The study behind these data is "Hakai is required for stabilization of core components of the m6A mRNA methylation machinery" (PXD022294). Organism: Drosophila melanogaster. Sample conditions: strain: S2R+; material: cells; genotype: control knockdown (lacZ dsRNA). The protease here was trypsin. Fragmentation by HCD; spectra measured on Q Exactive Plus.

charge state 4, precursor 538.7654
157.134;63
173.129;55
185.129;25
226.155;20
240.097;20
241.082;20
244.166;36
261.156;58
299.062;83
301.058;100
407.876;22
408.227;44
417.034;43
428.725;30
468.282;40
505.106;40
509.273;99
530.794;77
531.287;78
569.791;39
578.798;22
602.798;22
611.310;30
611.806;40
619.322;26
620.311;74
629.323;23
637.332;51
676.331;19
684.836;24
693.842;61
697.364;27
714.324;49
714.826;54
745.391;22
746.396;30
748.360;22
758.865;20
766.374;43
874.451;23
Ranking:
* KPEIKTEENSTEEQTFNK (prob. 0.99)
PTMs: none | Chemical formula: C91H146N24O36 | Precursor error: -0.3 ppm | Matched intensity: 39% | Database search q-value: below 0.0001
Interpreted peaks: [(226.16, "b2"), (261.16, "y2"), (408.23, "y3"), (468.28, "b4"), (509.27, "y4"), (569.79, "b10-H2O++"), (578.80, "b10++"), (619.32, "y5-H2O"), (620.31, "y5-NH3"), (629.32, "b11++"), (637.33, "y5"), (684.84, "b12-H2O++"), (693.84, "b12++"), (748.36, "y6-H2O"), (766.37, "y6")]